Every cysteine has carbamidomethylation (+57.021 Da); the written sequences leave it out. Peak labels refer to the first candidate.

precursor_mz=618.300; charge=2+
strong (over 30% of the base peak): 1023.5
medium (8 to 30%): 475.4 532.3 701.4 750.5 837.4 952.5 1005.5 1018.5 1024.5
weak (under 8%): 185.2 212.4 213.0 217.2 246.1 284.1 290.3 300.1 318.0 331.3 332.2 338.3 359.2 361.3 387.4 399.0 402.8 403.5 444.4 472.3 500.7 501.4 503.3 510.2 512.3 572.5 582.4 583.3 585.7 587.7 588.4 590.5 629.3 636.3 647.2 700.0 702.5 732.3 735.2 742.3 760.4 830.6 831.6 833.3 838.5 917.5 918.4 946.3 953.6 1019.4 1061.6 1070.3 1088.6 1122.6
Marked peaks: 290.3 [y2]; 532.3 [y4]; 750.5 [y6]; 837.4 [y7]; 952.5 [y8]; 1023.5 [y9]; 1122.6 [y10]; 833.3 [b8]; 1061.6 [b10]; 1005.5 [y9-H2O]; 185.2 [a2]; 838.5 [y7 M+1]; 953.6 [y8 M+1]; 1024.5 [y9 M+1]
Call: LVADSMSELDR, probability 0.99
Elemental formula: C50H86N14O20S | Calculated mass: 1234.5864 Da | Intensity explained: 53% | Bond coverage: 9 of 10 | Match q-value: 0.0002 | From protein: Uncharacterized protein YceH (yceH, O34833) | Location: 273-283 | Measured neutral mass: 1234.585 Da | Order not fixed by the main ion series: M6-S7

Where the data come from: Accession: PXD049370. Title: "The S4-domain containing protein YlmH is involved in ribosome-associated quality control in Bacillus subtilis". Derived from Bacillus subtilis subsp. subtilis str. 168. The study looks for new ribosome rescue factors in Bacillus subtilis and identifies YlmH as a ribosome-associated quality control factor. Proteomics of anti-FLAG pull-downs (YlmH-FLAG, other tagged proteins and an untagged control) confirmed that YlmH co-purifies with 50S ribosomal subunit proteins. Experimental condition: strain: 168; material: cells; medium: LB; extract: anti-FLAG affinity pull-down, in-gel tryptic digest. Cleaved with trypsin. The measurements were made on Q Exactive Plus. Fragment masses are of low resolution, good to about 0.5 m/z.